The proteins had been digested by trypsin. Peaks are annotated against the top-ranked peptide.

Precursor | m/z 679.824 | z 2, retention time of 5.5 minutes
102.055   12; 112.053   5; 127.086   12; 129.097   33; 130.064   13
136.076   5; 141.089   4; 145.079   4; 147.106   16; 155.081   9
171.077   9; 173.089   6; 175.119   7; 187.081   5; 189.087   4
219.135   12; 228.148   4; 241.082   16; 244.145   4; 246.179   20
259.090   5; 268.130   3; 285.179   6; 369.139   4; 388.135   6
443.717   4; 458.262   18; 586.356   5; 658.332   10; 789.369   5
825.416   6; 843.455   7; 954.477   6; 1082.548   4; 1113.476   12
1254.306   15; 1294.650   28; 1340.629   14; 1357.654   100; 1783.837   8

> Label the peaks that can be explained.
{"a1": 102.055, "b2-H2O": 241.082, "y2": 246.179, "b2": 259.090, "b3": 388.135, "y4": 458.262, "y5": 586.356, "y7": 843.455, "y8-NH3": 954.477, "y9-H2O": 1082.548, "b9": 1113.476}

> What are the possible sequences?
[+42.0106]-SEEQEQKPDVK
How sure: 99%

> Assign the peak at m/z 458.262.
Ion: y4. m/z: 458.262. Corresponds to the last 4 residues (PDVK), charge 1+.

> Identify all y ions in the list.
y2, y4, y5 and y7.

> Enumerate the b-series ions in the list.
b2, b3 and b9.

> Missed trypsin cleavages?
None were missed.